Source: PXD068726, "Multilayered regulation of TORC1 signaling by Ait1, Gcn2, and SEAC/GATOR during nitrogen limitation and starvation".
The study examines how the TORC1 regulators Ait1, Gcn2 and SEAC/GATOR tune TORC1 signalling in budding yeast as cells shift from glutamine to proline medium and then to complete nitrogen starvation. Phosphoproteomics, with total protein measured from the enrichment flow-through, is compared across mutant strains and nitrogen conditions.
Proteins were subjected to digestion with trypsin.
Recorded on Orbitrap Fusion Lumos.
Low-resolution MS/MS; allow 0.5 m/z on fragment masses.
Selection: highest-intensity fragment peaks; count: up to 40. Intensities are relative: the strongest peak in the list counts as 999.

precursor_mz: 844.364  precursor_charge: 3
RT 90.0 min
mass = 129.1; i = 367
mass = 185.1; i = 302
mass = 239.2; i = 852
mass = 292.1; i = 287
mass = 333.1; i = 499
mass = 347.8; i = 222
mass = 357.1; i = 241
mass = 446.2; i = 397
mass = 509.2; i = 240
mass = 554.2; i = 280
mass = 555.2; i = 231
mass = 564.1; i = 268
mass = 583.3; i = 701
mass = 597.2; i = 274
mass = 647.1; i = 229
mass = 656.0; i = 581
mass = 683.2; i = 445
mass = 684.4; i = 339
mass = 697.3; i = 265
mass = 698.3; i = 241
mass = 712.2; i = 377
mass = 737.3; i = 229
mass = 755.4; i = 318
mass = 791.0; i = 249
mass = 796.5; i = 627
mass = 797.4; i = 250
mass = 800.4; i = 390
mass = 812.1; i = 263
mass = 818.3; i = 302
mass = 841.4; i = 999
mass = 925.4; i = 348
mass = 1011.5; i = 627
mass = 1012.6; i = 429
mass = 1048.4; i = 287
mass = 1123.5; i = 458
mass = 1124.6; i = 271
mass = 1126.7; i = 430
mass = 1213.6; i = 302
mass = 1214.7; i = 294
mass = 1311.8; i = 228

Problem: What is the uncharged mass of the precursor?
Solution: Multiplying (m/z − 1.00728) by 3 gives a neutral mass of 2530.070 Da.

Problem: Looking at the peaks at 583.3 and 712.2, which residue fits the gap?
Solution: Spacing 128.9 -> glutamate (E), residue mass 129.0.

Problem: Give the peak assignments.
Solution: b2 at 239.2 | b3-H2O or y5++ at 292.1 | y3 at 333.1 | y6++ at 357.1 | y4 at 446.2 | b5 at 554.2 | y10++ at 564.1 | y5 at 583.3 | y12-H2O++ or y12-NH3++ at 647.1 | y12++ at 656.0 | b6 at 683.2 | y13-H3PO4++ at 697.3 | y6 at 712.2 | y13-H2O++ at 737.3 | b7 at 796.5 | b7 isotope at 797.4 | p-H3PO4+++ at 812.1 | y7 at 841.4 | b8 at 925.4 | y9 at 1011.5 | y9 isotope at 1012.6 | b10-H3PO4 at 1123.5 | b10-H3PO4 isotope at 1124.6 | y10 at 1126.7 | y11 at 1213.6

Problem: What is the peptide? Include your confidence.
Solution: HTAEDELEDT[Phospho]PSDGIEEHLSAR, probability 0.95

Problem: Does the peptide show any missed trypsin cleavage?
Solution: There are none.